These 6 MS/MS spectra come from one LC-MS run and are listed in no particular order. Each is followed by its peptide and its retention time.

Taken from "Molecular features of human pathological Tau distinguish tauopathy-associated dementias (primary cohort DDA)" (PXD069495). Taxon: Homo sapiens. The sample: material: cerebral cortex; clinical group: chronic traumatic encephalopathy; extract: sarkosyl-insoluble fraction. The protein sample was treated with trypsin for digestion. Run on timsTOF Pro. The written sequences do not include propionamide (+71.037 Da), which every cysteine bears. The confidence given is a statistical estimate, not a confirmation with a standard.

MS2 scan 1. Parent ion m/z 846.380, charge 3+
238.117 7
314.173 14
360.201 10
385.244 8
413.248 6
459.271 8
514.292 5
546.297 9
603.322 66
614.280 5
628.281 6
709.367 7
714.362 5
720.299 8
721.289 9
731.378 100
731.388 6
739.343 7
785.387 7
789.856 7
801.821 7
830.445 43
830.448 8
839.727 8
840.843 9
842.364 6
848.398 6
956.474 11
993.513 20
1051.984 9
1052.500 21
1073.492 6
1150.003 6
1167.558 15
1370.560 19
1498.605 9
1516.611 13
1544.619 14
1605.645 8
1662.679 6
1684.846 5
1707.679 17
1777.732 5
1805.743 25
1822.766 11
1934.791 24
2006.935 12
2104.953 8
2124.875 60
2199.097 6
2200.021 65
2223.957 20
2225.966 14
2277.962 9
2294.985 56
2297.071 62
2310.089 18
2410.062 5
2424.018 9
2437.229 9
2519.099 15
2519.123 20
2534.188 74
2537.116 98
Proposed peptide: LEAVTSNHDGGCDCYVQGSVANR
Match confidence: secure, 99%
Also possible: none found
Annotated peaks: 360.201 = y3, 459.271 = y4, 546.297 = y5, 603.322 = y6, 731.378 = y7, 830.448 = y8, 993.513 = y9, 1167.558 = y10, 1822.766 = y16, 2124.875 = y19, 2223.957 = y20, 2294.985 = y21, 2424.018 = y22, 314.173 = b3, 413.248 = b4, 514.292 = b5, 628.281 = b12++, 1370.560 = b13, 1544.619 = b14, 1707.679 = b15, 1934.791 = b17, 714.362 = y7-NH3, 720.299 = y12-NH3++, 1805.743 = y16-NH3, 2277.962 = y21-NH3, 385.244 = a4, 1516.611 = a14, 2537.116 = precursor
Recorded at 36.9 min

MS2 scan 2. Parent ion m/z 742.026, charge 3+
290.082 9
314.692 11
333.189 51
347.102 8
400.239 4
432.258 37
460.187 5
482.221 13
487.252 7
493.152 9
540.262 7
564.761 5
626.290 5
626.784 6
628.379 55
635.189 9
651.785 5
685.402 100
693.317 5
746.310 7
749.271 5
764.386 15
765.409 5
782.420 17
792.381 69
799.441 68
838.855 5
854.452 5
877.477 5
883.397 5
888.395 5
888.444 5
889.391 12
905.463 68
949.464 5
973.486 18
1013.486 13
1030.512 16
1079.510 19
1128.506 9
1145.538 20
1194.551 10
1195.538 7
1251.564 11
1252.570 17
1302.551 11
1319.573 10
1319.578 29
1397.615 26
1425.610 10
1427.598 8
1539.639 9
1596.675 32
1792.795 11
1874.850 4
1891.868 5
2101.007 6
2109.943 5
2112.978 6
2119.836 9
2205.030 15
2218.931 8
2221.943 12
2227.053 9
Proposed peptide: NMVHPNVICDGCNGPVVGTR
Match confidence: secure, 99%
Also possible: none found
Annotated peaks: 333.189 = y3, 432.258 = y4, 628.379 = y6, 314.692 = y6++, 685.402 = y7, 799.441 = y8, 973.486 = y9, 487.252 = y9++, 1030.512 = y10, 1145.538 = y11, 1319.578 = y12, 482.221 = b4, 693.317 = b6, 792.381 = b7, 905.463 = b8, 1079.510 = b9, 540.262 = b9++, 1194.551 = b10, 1251.564 = b11, 626.290 = b11++, 1425.610 = b12, 1539.639 = b13, 1596.675 = b14, 1792.795 = b16, 1891.868 = b17, 782.420 = y8-NH3, 1013.486 = y10-NH3, 1128.506 = y11-NH3, 564.761 = y11-NH3++, 1302.551 = y12-NH3, 651.785 = y12-NH3++, 888.444 = b8-NH3, 838.855 = b15-NH3++, 888.395 = b16-NH3++, 1874.850 = b17-NH3, 764.386 = a7, 877.477 = a8, 1397.615 = a12, 290.082 = CD internal, 347.102 = CDG internal, 460.187 = ICDG internal
Recorded at 46.8 min

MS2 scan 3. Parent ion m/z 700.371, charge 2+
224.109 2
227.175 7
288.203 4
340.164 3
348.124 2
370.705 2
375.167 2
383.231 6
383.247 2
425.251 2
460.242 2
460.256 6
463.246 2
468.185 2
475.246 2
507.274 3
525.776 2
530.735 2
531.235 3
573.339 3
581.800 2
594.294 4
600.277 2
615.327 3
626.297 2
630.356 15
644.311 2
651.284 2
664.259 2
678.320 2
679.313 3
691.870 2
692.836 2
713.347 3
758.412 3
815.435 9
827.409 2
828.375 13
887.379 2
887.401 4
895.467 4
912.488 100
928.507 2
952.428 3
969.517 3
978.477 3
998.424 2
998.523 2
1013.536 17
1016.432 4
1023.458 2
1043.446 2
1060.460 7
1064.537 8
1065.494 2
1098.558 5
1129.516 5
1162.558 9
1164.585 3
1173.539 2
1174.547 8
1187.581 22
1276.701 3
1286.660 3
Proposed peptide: IVCTPGQGLGDLR
Match confidence: secure, 99%
Also possible: none found
Annotated peaks: 288.203 = y2, 460.256 = y4, 573.339 = y5, 630.356 = y6, 758.412 = y7, 815.435 = y8, 912.488 = y9, 1013.536 = y10, 507.274 = y10++, 1187.581 = y11, 594.294 = y11++, 1286.660 = y12, 827.409 = b8, 370.705 = y7-H2O++, 895.467 = y9-NH3, 340.164 = PGQG internal, 375.167 = VCT internal
Recorded at 48.6 min

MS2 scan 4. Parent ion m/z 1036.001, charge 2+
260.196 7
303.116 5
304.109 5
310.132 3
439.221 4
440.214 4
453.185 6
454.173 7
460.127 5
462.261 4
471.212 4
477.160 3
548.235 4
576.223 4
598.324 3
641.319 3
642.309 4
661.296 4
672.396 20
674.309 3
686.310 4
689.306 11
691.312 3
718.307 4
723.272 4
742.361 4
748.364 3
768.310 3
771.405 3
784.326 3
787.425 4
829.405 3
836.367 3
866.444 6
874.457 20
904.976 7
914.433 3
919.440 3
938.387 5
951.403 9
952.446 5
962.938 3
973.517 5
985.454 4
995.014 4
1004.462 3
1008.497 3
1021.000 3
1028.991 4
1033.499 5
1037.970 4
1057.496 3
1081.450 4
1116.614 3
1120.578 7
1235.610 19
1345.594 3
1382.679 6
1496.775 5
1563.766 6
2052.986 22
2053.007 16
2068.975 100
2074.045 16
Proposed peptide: QCCVLFDFVSDPLSDLK
Match confidence: secure, 99%
Also possible: none found
Annotated peaks: 260.196 = y2, 462.261 = y4, 672.396 = y6, 787.425 = y7, 874.457 = y8, 973.517 = y9, 1120.578 = y10, 1235.610 = y11, 1382.679 = y12, 303.116 = b2, 477.160 = b3, 576.223 = b4, 689.306 = b5, 836.367 = b6, 951.403 = b7, 460.127 = b3-NH3, 1081.450 = b8-NH3
Recorded at 98.3 min

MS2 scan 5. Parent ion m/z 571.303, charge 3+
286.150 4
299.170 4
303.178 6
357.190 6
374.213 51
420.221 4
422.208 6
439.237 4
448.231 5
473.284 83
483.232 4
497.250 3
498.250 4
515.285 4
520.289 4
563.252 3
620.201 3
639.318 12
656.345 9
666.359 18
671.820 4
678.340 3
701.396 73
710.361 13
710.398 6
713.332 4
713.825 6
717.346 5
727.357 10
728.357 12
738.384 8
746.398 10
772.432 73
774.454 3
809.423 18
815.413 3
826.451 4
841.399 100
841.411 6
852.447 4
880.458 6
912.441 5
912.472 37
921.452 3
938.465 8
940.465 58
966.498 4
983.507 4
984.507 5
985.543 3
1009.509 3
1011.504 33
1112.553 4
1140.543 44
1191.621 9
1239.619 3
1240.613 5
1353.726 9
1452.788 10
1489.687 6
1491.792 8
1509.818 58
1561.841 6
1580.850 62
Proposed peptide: MAGVRPDNVAEVVAGAR
Match confidence: secure, 99%
Also possible: none found
Annotated peaks: 303.178 = y3, 374.213 = y4, 473.284 = y5, 701.396 = y7, 772.432 = y8, 985.543 = y10, 1353.726 = y13, 1452.788 = y14, 1509.818 = y15, 1580.850 = y16, 727.357 = b7, 841.399 = b8, 940.465 = b9, 1011.504 = b10, 1140.543 = b11, 1239.619 = b12, 286.150 = y3-NH3, 357.190 = y4-NH3, 1491.792 = y15-H2O, 746.398 = y15-H2O++, 498.250 = b5-NH3, 497.250 = b10-H2O++, 912.472 = a9, 983.507 = a10, 1112.553 = a11, 299.170 = VAGA internal, 483.232 = RPDN internal, 984.507 = a10 M+1, 1240.613 = b12 M+1
Recorded at 52.3 min

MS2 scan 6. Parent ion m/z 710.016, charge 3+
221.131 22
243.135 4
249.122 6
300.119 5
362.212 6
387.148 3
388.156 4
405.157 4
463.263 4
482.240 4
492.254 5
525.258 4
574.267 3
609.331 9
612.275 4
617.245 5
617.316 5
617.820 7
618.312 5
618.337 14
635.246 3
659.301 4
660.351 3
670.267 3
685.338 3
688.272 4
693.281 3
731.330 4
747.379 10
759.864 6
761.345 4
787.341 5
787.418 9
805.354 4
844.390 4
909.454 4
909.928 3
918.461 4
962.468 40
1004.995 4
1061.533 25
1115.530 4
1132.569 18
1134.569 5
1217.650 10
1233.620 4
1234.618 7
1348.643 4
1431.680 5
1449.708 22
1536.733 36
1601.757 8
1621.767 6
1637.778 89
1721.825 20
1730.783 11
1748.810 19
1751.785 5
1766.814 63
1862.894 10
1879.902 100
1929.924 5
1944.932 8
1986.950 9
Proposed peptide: TFLETSTDTAVTNEWEKR
Match confidence: secure, 99%
Also possible: none found
Annotated peaks: 618.337 = y4, 747.379 = y5, 962.468 = y7, 1061.533 = y8, 1132.569 = y9, 1233.620 = y10, 617.316 = y10++, 1348.643 = y11, 1449.708 = y12, 1536.733 = y13, 1637.778 = y14, 1766.814 = y15, 1879.902 = y16, 249.122 = b2, 362.212 = b3, 844.390 = y6-NH3, 1431.680 = y12-H2O, 759.864 = y13-H2O++, 1748.810 = y15-H2O, 1862.894 = y16-NH3, 1004.995 = y17-H2O++, 221.131 = a2, 243.135 = LE internal
Recorded at 57.9 min